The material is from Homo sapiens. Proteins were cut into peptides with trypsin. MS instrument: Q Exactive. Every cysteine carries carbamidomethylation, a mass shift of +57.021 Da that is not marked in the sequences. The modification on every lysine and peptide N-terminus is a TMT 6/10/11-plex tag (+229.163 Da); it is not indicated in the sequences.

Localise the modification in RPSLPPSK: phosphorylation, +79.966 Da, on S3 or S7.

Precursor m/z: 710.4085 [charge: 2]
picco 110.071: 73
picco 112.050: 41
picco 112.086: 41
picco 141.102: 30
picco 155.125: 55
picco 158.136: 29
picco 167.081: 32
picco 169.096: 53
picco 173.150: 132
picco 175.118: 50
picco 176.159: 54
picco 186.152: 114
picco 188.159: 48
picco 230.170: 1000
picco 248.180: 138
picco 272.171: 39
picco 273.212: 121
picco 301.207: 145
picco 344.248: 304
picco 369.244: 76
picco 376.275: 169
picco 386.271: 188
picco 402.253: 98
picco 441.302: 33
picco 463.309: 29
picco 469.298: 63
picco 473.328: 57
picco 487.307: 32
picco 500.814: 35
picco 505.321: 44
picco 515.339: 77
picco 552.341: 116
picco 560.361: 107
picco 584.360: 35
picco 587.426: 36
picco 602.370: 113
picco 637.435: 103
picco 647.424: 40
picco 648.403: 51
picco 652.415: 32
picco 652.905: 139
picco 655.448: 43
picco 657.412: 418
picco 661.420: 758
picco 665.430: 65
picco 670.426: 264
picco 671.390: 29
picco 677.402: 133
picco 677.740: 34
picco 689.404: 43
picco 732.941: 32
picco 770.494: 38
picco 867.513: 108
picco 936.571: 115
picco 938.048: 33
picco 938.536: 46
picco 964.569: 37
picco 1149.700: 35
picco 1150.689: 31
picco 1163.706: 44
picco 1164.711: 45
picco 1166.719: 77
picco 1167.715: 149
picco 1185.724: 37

The site of modification is S3; the peptide is RPS(+79.97)LPPSK. S3, not S7, is consistent with y3 at 560.361, y4 at 657.412 and y5 at 770.494.

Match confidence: high
What each peak is:
ion	m/z
Imm-R-17	112.086
cleaved tag	230.170
y1	376.275
b1	386.271
y2	463.309
b3-98	552.341
y3	560.361
y4	657.412
precursor-98(2+)	661.420
b4-98	665.430
y5	770.494
y7-98	936.571